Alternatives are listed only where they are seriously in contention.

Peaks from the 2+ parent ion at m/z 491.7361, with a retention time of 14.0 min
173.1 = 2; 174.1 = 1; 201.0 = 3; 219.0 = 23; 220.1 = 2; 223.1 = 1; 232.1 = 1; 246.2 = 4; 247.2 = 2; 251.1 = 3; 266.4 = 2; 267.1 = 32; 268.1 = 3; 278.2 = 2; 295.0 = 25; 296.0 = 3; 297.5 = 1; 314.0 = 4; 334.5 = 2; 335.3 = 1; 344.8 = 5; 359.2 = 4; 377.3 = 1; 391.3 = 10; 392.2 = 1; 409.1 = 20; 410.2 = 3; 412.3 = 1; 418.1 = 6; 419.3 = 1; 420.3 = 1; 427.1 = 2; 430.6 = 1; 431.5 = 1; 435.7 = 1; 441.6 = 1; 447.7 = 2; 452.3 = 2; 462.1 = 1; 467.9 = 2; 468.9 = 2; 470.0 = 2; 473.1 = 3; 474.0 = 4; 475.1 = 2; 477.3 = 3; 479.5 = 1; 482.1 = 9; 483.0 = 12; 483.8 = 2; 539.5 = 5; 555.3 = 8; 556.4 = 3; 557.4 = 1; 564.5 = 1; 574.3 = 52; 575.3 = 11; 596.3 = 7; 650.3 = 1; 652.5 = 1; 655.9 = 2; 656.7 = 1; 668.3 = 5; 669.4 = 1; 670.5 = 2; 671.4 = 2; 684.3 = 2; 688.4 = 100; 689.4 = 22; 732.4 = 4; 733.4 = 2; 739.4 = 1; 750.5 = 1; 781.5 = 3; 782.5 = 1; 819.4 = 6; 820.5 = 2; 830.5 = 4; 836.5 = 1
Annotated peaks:
ion	m/z
y2	246.2
y5	477.3
y6	574.3
y7	688.4
y7²⁺	344.8
b2	295.0
b3	409.1
a2	267.1
precursor-H2O²⁺	483.0
y6 13C	575.3
y7 13C	689.4
Candidates:
* YMNPGSSVK: very strong, 99%
Mods: none | Mass error: -1.3 ppm

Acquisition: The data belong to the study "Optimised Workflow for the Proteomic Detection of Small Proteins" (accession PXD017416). Sample organism: Bacillus subtilis subsp. subtilis str. 168. Sample details: strain: 168 trp+; material: cells (intracellular proteins); extract: Arg-C digest; method: LTQ Orbitrap Elite, CID. Ions fragmented via CID. Fragment masses are of low resolution, good to about 0.5 m/z.